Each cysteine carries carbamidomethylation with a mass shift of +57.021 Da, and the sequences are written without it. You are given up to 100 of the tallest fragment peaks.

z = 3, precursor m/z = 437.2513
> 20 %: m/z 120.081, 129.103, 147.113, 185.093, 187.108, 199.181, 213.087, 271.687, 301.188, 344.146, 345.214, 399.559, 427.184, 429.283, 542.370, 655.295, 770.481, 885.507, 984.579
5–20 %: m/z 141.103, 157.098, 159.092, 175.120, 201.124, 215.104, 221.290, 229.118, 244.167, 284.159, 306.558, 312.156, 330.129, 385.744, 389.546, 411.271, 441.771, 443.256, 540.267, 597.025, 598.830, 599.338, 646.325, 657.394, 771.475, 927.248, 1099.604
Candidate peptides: {"IPDVDLDLKGPK": 0.50, "LPDVDLDLKGPK": 0.50}
Fragment ions, taking the likeliest candidate: y(1)-18 (129.10), y(1) (147.11), y(2) (244.17), y(5)(2+) (271.69), y(3)-17 (284.16), y(3) (301.19), internal PDV (312.16), internal DVD (330.13), internal DLD (344.15), y(7)(2+) (385.74), y(11)(3+) (399.56), y(4)-18 (411.27), internal PDVD (427.18), y(4) (429.28), y(8)(2+) (443.26), b(5) (540.27), y(5) (542.37), y(11)(2+) (598.83), internal PDVDLD (655.30), y(6) (657.39), y(7) (770.48), y(8) (885.51), y(9) (984.58), y(10) (1099.60)

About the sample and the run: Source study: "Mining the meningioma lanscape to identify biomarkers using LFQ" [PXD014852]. The biological source of the sample is Homo sapiens. Experimental condition: material: brain tumor tissue; clinical group: meningioma. Protease for the digest: trypsin. Note that the data were acquired on Q Exactive with HCD fragmentation.